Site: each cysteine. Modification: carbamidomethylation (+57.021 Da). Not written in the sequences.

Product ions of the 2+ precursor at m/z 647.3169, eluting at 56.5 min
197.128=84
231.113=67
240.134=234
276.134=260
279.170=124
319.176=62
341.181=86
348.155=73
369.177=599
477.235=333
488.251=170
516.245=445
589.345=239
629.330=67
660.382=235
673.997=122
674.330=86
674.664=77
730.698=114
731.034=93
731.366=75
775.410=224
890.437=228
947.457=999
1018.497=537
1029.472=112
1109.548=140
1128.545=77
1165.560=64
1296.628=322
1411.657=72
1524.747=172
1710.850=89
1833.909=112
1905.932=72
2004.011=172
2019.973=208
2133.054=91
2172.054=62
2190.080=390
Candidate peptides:
1. AGFAGDDAPRAVF (99%)
Mods: none
Theoretical neutral mass: 1292.6149 Da
Mass error: +3.3 ppm
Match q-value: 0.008
Residues whose order the peaks leave open: A1-G2, P9-A11
What each peak is: {"b3": 276.134, "y5": 589.345, "y6": 660.382, "y7": 775.410, "y8": 890.437, "y9": 947.457, "y10": 1018.497, "b11": 1029.472, "b12": 1128.545, "y11": 1165.560}

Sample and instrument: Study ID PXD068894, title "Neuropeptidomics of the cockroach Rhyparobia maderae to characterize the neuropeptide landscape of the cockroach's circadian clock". Experimental condition: organism: Rhyparobia maderae; material: brain and retrocerebral complex; health: healthy adult male; extract: 50% methanol, 1% formic acid. Digestion of the proteins employed trypsin. Instrument | Q Exactive Plus.